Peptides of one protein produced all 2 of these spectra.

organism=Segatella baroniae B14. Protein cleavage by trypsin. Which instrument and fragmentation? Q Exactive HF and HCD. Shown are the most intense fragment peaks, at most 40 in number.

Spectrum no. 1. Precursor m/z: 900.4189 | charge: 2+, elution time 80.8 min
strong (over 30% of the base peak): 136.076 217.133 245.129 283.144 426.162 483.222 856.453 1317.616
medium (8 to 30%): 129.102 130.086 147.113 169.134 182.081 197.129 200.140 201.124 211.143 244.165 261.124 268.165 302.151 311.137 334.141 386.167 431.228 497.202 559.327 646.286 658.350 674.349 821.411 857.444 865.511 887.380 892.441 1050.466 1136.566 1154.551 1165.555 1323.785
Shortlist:
* YFDAFDKPVAYPFGY	0.99
Assigned peaks: 136.076: immonium Y, 169.134: int(PV-CO), 182.081: y1+, 197.129: int(PV), 217.133: int(PF-CO), 245.129: int(PF), 261.124: int(YP), 268.165: int(PVA), 283.144: a2+, 302.151: int(PFG), 311.137: b2+, 334.141: int(FDA), 386.167: y3+, 426.162: b3+, 431.228: int(PVAY), 483.222: y4+, 497.202: b4+, 646.286: y5+, 887.380: b7+, 1154.551: b10+, 1317.616: b11+

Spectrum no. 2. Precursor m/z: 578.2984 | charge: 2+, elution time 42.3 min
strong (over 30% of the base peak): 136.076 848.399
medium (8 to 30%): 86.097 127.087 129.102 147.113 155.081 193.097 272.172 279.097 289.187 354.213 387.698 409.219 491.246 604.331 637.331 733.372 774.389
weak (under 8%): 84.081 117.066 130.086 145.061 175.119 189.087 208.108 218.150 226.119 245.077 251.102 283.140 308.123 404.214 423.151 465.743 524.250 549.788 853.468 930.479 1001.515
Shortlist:
* GPAGVHIDAYR	0.99
Assigned peaks: 86.097: immonium L/I, 127.087: a2+, 136.076: immonium Y, 155.081: b2+, 175.119: y1+, 208.108: b3-H2O+, 226.119: b3+, 283.140: b4+, 387.698: y6++, 409.219: y3+, 465.743: y8++, 491.246: b10++, 524.250: y4+, 549.788: y10++, 637.331: y5+, 774.389: y6+, 930.479: y8+, 1001.515: y9+

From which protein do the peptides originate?
Exo-1,4-beta glucosidase (PBR_0352, D8DY03).

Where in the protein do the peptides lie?
GPAGVHIDAYR (91-101), YFDAFDKPVAYPFGY (628-642).

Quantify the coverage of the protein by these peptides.
26 of 785 amino acid residues (3%).